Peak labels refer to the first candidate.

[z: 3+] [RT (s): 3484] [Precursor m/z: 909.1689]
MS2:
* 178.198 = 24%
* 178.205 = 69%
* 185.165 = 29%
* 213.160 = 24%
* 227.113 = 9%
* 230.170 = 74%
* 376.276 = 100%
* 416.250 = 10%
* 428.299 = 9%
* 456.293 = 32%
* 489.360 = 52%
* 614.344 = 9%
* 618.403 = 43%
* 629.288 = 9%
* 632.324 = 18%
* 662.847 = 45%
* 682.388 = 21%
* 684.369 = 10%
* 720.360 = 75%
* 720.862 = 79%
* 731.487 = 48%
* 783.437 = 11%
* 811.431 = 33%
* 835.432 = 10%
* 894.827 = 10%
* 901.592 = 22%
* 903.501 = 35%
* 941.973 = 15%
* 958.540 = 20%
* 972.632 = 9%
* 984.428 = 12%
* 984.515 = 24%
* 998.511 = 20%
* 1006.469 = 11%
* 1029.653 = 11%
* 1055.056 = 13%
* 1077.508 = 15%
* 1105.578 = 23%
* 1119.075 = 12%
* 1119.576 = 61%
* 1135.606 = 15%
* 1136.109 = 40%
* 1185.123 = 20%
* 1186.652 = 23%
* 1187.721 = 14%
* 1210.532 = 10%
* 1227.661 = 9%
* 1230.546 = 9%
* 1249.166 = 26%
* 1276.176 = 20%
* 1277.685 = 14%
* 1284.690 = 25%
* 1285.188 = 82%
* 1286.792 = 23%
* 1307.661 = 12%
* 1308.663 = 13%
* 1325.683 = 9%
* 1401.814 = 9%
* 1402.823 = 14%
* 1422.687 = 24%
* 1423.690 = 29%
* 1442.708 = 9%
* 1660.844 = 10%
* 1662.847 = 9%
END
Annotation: y1 (376.276), y2 (489.360), y3 (618.403), y4 (731.487), y6 (901.592), y7 (972.632), y8 (1029.653), y10 (1187.721), y11 (1286.792), y12 (1401.814), y19^2+ (1135.606), b2 (213.160), b4 (456.293), b6 (682.388), b7 (811.431), b11^2+ (662.847), b12^2+ (720.360), b21^2+ (1119.075), b11-NH3 (1307.661), b12-NH3 (1422.687), a2 (185.165), a4 (428.299), a7 (783.437), prec-NH3^3+ (903.501), tag ion (230.170), b12^2+ 13C (720.862), y19^2+ 13C (1136.109), b11-NH3 13C (1308.663), y12 13C (1402.823), b12-NH3 13C (1423.690)
Candidates:
- IVSRPEELREDDVGTGAGLLEIK[+229.1629], probability 99%
Molecular formula: C115[13C]4H202N31[15N]O40
Bonds covered: 14 of 22
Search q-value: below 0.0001
Protein match: T-complex protein 1 subunit gamma (Cct3, P80318)
Protein positions: 331-353
Taxon: Mus musculus
Measured neutral mass: 2724.485 Da

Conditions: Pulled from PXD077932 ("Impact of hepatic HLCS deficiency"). The biological material was derived from Mus musculus. Sample conditions: run type: fraction series; material: liver; genotype: Hlcs floxed; time: 24 h fasted; tmt mix: eGFP-injected control and iCre-injected Hlcs liver knockout; fraction: 16. Digest: trypsin. Spectra were acquired by HCD fragmentation; the instrument was Orbitrap Fusion Lumos.